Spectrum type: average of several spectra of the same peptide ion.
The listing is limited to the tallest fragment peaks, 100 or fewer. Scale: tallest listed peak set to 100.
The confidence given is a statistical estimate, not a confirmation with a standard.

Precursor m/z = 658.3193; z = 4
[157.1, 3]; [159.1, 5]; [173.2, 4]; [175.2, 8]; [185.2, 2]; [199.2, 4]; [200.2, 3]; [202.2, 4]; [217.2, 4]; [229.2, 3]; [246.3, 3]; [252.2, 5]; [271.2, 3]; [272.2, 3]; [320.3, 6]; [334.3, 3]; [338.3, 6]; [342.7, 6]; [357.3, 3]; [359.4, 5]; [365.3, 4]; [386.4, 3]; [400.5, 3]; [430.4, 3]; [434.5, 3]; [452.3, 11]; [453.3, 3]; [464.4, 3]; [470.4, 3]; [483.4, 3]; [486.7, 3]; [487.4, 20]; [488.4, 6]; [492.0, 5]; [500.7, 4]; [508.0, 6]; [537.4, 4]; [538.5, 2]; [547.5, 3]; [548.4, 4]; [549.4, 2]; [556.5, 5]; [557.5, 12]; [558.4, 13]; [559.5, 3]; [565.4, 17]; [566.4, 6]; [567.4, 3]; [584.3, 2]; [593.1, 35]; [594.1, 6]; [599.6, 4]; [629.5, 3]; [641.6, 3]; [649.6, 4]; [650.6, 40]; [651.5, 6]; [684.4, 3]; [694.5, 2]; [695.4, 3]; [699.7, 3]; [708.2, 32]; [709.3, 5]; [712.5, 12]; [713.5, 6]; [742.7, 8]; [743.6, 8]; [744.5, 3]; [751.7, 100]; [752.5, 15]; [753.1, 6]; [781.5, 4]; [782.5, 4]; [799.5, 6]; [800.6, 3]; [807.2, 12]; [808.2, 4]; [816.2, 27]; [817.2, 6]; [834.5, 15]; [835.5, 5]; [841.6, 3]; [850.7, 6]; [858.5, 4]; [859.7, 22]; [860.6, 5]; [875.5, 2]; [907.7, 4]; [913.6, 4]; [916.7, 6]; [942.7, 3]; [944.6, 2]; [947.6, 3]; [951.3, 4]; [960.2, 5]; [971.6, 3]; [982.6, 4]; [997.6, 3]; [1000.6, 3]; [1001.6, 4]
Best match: SLHNLFSNSESDDAVRDNAAGAIAR (near certain, 99%)
Modifications: none; Chemical formula: C108H172N36O41; Monoisotopic mass: 2629.2481 Da; Stretches of unproven order: S1-H3, V15-R16
Ion assignments: y1+ 175.2, y2+ 246.3, y3+ 359.4, y4+ 430.4, y5+ 487.4, y6+ 558.4, y7+ 629.5, y8+ 743.6, y9+ 858.5, y11++ 557.5, y12++ 593.1, y13++ 650.6, y14++ 708.2, y15++ 751.7, y16++ 816.2, y17++ 859.7, b3+ 338.3, b4+ 452.3, b5+ 565.4, b6+ 712.5, b7+ 799.5, b8+ 913.6, b9+ 1000.6, y16-H2O++ 807.2, b3-H2O+ 320.3, b6-H2O+ 694.5, b7-H2O+ 781.5, b7-NH3+ 782.5, b9-H2O+ 982.6, b4+ iso1 453.3, y5+ iso1 488.4, y6+ iso1 559.5, b5+ iso1 566.4, b6+ iso1 713.5, y8+ iso1 744.5, b7+ iso1 800.6

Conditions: Organism of origin: Zea mays. The method of fragmentation was HCD. The fragment scans are low resolution (about ±0.5 m/z).